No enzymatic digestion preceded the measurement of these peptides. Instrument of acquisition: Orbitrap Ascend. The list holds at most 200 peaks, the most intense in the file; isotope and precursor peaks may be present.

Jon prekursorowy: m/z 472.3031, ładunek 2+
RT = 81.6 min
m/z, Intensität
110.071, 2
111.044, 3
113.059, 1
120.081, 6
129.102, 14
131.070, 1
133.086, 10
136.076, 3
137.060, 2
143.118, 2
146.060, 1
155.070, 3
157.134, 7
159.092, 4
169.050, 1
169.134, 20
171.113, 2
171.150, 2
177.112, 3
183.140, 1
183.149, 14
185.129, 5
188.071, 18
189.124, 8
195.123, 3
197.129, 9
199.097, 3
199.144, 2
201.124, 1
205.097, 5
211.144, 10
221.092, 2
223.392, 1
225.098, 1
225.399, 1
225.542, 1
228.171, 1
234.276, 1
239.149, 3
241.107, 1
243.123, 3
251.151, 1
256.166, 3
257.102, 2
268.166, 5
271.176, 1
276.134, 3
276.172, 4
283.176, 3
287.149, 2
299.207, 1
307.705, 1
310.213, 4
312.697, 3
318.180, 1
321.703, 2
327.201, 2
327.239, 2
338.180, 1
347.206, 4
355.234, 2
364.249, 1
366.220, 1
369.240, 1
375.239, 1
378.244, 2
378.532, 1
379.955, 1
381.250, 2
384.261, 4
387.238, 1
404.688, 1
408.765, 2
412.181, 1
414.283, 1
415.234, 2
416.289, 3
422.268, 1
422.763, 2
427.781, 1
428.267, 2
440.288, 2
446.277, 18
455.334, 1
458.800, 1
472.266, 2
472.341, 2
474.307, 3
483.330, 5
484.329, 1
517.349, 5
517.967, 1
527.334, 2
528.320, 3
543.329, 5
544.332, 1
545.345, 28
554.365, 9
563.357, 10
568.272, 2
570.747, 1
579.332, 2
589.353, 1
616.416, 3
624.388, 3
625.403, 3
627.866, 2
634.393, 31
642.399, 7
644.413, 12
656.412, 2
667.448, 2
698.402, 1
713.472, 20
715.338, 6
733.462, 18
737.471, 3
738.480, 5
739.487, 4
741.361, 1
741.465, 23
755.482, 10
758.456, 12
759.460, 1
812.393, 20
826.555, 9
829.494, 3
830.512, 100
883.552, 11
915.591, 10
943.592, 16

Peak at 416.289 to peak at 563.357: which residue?
Measured gap 147.068 versus residue mass 147.068: a match to phenylalanine (F).

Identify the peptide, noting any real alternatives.
1. LPVAFKVVA (confident)

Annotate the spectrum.
189.124 = y2, 416.289 = y4, 563.357 = y5, 634.393 = y6, 733.462 = y7, 830.512 = y8, 211.144 = b2, 310.213 = b3, 381.250 = b4, 528.320 = b5, 656.412 = b6, 755.482 = b7, 378.244 = b7++, 427.781 = b8++, 171.113 = y2-H2O, 737.471 = b7-H2O, 369.240 = b7-H2O++, 183.149 = a2, 268.166 = int(PVA), 318.180 = int(VAF), 327.239 = int(KVV), 347.206 = int(AFK), 375.239 = int(FKV), 415.234 = int(PVAF), 446.277 = int(VAFK), 474.307 = int(FKVV), 543.329 = int(PVAFK), 642.399 = int(PVAFKV), 120.081 = Imm-F, 544.332 = int(PVAFK) 13C